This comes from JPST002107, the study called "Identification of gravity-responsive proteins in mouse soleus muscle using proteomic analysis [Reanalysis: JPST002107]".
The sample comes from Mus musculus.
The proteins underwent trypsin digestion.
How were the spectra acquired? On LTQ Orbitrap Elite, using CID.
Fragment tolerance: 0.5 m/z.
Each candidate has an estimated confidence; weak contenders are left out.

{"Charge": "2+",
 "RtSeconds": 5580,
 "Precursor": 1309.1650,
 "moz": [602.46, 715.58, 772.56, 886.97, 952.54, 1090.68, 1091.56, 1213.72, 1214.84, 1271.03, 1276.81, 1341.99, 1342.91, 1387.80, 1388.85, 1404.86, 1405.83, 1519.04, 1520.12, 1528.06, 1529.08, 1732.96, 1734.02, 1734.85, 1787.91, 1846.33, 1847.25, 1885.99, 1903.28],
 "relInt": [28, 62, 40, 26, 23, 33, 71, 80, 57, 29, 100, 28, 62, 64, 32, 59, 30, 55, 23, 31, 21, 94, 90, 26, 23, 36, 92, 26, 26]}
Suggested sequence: KK(cam)LETDISQIQGEMEDIVQEAR - 0.10 or K(cam)KLETDISQIQGEMEDIVQEAR - 0.10 or (cam)-KKLETDISQIQGEMEDIVQEAR - 0.05 or something unlisted - 0.75
What each peak is (best match):
| m/z | ion |
|---|---|
| 602.46 | y5 |
| 715.58 | y6 +I |
| 1090.68 | y9 +MED |
| 1276.81 | y11 +GE |
| 1404.86 | y12 +Q |
| 1732.96 | y15 +SQI |
| 772.56 | b6 |
| 1213.72 | b10 |
| 1341.99 | b11 +Q |
| 1528.06 | b13 +GE |
| 1787.91 | b15 +ME |
| 1903.28 | b16 +D |
| 1387.80 | y12-NH3 |
| 1885.99 | b16-NH3 |
| 1214.84 | b10 iso1 |
| 1388.85 | y12-NH3 iso1 |
| 1405.83 | y12 iso1 |
| 1529.08 | b13 iso1 |
| 1734.02 | y15 iso1 |